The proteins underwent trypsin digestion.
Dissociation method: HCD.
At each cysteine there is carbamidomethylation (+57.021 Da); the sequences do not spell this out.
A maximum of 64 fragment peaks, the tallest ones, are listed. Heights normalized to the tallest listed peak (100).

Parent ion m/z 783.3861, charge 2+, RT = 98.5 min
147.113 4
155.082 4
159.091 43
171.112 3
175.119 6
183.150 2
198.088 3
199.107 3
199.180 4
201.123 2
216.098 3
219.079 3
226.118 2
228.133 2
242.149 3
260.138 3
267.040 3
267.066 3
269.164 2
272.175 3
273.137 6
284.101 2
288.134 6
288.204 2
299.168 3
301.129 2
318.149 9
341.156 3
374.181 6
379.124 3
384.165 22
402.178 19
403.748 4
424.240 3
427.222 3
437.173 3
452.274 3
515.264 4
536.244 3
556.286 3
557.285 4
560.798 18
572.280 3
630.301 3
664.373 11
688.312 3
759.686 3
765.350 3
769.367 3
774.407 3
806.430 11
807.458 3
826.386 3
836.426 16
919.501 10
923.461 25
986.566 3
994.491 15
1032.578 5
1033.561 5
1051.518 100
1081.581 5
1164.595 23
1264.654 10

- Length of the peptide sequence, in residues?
  Peptide length = 14 residues.

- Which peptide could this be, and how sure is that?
  (+43.01)-ATWIGASGDQTFLR, probability 99%

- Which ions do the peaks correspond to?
    175.119 y1
  288.204 y2
  664.373 y5
  836.426 y7
  923.461 y8
  994.491 y9
  1051.518 y10
  1164.595 y11
  216.098 b2
  402.178 b3
  515.264 b4
  572.280 b5
  198.088 b2-18
  384.165 b3-18
  769.367 b8-18
  374.181 a3
  171.112 internal-IG
  242.149 internal-IGA
  260.138 internal-TW-28
  288.134 internal-TW
  159.091 imm(W)

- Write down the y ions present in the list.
  y1, y2, y5, y7, y8, y9, y10 and y11.

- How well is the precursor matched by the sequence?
  Referenced to the computed m/z of 783.3890, the error is -3.7 ppm.